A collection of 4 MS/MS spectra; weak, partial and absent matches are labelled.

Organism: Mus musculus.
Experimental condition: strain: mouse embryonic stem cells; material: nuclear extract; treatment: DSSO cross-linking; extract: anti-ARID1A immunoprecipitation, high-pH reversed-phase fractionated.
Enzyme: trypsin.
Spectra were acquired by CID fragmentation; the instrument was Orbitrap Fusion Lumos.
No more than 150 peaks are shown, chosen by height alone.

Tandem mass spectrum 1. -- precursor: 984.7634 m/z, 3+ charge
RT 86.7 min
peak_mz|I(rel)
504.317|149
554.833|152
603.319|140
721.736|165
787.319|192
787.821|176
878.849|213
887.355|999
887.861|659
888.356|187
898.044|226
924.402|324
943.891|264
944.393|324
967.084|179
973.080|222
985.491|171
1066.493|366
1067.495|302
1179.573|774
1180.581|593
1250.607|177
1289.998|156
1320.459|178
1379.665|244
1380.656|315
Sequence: LEPEPEEEIIAEDYDDDPVDYEATR, probability 0.55
Peak assignments: y15^2 (887.355), b10 (1179.573), y15^2 13C (887.861), b10 13C (1180.581), b9 (1066.493), y16^2 13C (944.393), b9 13C (1067.495), y16^2 (943.891), b12 (1379.665), y15-NH3^2 (878.849), y13^2 (787.319), y15^2 13C2 (888.356), b11 (1250.607), y13^2 13C (787.821)

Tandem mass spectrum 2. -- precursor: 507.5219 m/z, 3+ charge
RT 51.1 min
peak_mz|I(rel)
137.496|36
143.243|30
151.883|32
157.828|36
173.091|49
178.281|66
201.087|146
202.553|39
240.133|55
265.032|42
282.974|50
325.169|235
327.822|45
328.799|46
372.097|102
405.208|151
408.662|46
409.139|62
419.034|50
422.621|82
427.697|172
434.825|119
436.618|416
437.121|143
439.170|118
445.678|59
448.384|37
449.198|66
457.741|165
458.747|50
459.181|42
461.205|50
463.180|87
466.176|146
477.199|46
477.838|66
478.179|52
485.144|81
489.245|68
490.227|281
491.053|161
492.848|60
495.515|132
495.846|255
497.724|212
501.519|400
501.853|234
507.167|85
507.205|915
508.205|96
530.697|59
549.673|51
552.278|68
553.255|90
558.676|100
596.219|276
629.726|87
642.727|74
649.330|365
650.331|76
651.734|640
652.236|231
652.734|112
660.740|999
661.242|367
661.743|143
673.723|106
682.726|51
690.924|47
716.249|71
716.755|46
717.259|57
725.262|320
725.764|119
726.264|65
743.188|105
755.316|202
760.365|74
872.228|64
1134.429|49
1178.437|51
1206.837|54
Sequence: AEEMEDEPFTER with a calcium ion in place of two protons (+37.947 Da); the site is not settled, probability 0.90
Peak assignments: y10^2 (660.740), y10-H2O^2 (651.734), p-H2O^3 (501.519), y10^2 13C (661.242), y5 (649.330), y11^2 (725.262), y9^2 (596.219), y5^2 (325.169), p-H2O^3 13C (501.853), y10-H2O^2 13C (652.236), y3 (405.208), y7^2 (466.176), b2 (201.087), y10^2 13C2 (661.743), y11^2 13C (725.764), y10-H2O^2 13C2 (652.734), b6 (743.188), y5 13C (650.331), y6-H2O (760.365), y11-H2O^2 (716.249), y4 (552.278), y11^2 13C2 (726.264), b7 (872.228), y8^2 (530.697), y11-H2O^2 13C2 (717.259), a2 (173.091), y11-H2O^2 13C (716.755)

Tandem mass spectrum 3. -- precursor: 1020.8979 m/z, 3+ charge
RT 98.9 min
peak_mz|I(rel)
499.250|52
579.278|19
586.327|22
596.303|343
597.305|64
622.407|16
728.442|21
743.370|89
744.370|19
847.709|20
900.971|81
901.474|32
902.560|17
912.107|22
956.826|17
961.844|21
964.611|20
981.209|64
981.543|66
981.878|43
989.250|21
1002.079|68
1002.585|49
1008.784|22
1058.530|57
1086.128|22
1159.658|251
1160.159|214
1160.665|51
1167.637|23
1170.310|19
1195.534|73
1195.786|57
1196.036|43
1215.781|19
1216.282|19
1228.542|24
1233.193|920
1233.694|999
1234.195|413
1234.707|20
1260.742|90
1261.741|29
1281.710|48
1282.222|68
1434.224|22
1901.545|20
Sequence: LPPHLAVPPPGAIPPALHLNPAFFPPPNAT, probability 0.60
Peak assignments: b24^2 13C (1233.694), b24^2 (1233.193), b24^2 13C2 (1234.195), y6 (596.303), b23^2 (1159.658), b23^2 13C (1160.159), b13 (1260.742), y7 (743.370), y17^2 (900.971), b20^2 (1002.079), b25^2 13C (1282.222), y6 13C (597.305), y10 (1058.530), y5 (499.250), b23^2 13C2 (1160.665), b20^2 13C (1002.585), b25^2 (1281.710), y17^2 13C (901.474), b13 13C (1261.741), b22^2 (1086.128), b7 (728.442), b24^2 13C3 (1234.707), y6-NH3 (579.278), y7 13C (744.370)

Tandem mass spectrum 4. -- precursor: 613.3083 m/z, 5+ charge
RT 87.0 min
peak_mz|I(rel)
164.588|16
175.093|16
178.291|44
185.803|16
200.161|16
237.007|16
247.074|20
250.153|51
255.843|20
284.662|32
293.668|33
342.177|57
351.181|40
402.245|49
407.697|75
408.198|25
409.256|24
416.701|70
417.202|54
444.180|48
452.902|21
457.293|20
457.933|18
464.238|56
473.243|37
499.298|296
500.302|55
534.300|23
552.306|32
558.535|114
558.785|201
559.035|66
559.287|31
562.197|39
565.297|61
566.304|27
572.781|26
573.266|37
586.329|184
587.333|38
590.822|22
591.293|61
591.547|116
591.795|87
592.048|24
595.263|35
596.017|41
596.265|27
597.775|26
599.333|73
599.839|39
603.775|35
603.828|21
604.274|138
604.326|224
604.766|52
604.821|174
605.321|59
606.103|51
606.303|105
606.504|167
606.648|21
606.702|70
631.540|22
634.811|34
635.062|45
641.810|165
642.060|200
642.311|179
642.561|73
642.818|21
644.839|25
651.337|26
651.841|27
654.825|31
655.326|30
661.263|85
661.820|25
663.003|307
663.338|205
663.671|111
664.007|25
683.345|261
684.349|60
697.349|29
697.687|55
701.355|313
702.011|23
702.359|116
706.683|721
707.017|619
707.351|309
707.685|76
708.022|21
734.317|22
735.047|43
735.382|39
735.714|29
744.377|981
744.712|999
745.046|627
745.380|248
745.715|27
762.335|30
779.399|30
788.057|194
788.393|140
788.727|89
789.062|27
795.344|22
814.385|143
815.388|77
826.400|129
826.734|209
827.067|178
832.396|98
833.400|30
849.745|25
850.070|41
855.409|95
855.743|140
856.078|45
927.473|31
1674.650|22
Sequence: N[Deamidated]GRDPGEVRPDITHQSLLMLMDSPLNR, probability 0.90
Modified residues: deamidation on N1 | Molecular formula: C128H212N40O43S2 | Precursor mass error: -0.7 ppm | Matched intensity: 69% | Bond coverage: 10 of 26 | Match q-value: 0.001 | Order taken from the database: N1-D4, P5-D11, I12-S16, L25-R27
Peak assignments: b20^3 13C (744.712), b20^3 (744.377), b19^3 (706.683), b20^3 13C2 (745.046), b19^3 13C (707.017), y6 (701.355), b19^3 13C2 (707.351), b18^3 (663.003), y4 (499.298), y6-H2O (683.345), b20^3 13C3 (745.380), b22^3 13C (826.734), b18^3 13C (663.338), b21^3 (788.057), y5 (586.329), b22^3 13C2 (827.067), y7-H2O (814.385), b23^3 13C (855.743), b21^3 13C (788.393), b22^3 (826.400), y6 13C (702.359), b18^3 13C2 (663.671), y7 (832.396), b23^3 (855.409), b21^3 13C2 (788.727), y7-H2O 13C (815.388), b19^3 13C3 (707.685), y7-H2O^2 (407.697), y7^2 (416.701), y6-H2O 13C (684.349), y6-H2O^2 (342.177), y8-H2O^2 (464.238), y4 13C (500.302), y7^2 13C (417.202), y4^2 (250.153), y3 (402.245), b4 (444.180), b23^3 13C2 (856.078), y6^2 (351.181), y5 13C (587.333), y8^2 (473.243), y5^2 (293.668), y5-H2O^2 (284.662), y8-H2O (927.473), y7 13C (833.400), y11^2 (651.841), b21^3 13C3 (789.062), b11^2 (597.775), y7-H2O^2 13C (408.198), b18^3 13C3 (664.007), int(MD) (247.074)